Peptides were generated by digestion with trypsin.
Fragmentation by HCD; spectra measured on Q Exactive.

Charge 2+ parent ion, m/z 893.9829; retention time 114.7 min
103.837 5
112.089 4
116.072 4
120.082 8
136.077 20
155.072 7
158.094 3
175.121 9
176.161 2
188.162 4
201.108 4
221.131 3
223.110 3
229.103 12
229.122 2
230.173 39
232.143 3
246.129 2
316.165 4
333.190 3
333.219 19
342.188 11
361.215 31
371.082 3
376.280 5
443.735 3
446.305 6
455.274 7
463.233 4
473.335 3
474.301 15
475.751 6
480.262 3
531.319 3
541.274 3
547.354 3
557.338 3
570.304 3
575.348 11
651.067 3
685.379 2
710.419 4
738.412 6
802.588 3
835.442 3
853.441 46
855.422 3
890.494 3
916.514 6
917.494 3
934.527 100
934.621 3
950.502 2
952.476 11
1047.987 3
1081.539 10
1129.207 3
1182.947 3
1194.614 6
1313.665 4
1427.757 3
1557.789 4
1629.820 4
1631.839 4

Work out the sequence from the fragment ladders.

The neutral mass calculated from the precursor m/z 893.9829 and charge 2+ is 1785.951 Da.

y ions, from the C-terminus, starting at water plus a proton (19.018):
y1 175.121: +156.103 = R
y2 232.143: +57.022 = G
y3 333.190: +101.047 = T
y4 480.262: +147.072 = F
y(n) 934.527: +454.265 = an unread stretch
y(n) 1313.665: +379.138 = an unread stretch
Between the last y ion and the whole peptide (MH+): 473.29 = a mass that would fit F + P, or L/I + M, after taking off the terminal +229.16

b ions read from the N-terminal end; the starting point is a proton (1.007):
b1 361.215: +360.208 = M with the terminal +229.16
b2 474.301: +113.086 = L/I
b3 575.348: +101.047 = T
b4 738.412: +163.064 = Y
b5 853.441: +115.029 = D
b6 950.502: +97.061 = P
b7 1081.539: +131.037 = M
b8 1194.614: +113.075 = L/I

Joining the ladders at b 1194.614 and y 480.262: 113.09 = L/I

(tmt)-MLTYDPMLLFTGR, calculated mass 1785.936 Da, is the peptide that was matched. Caveat: nothing in these steps tells L from I.

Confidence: secure
Matched peaks: y1 +R (175.121) | y2 +G (232.143) | y3 +T (333.190) | y4 +F (480.262) | y8 (934.527) | y11 +TYD (1313.665) | b1 +(tmt)-M (361.215) | b2 +L (474.301) | b3 +T (575.348) | b4 +Y (738.412) | b5 +D (853.441) | b6 +P (950.502) | b7 +M (1081.539) | b8 +L (1194.614) | y1-NH3 (158.094) | y3-NH3 (316.165) | y4-NH3 (463.233) | y8-H2O (916.514) | y8-NH3 (917.494) | b3-H2O (557.338) | a1 (333.219) | a2 (446.305) | a3 (547.354) | a4 (710.419) | internal-PM-CO (201.108) | internal-PM (229.103) | internal-PML (342.188) | internal-PMLL (455.274) | R-NH3 immonium (112.089) | F immonium (120.082) | Y immonium (136.077) | cleaved tag (230.173)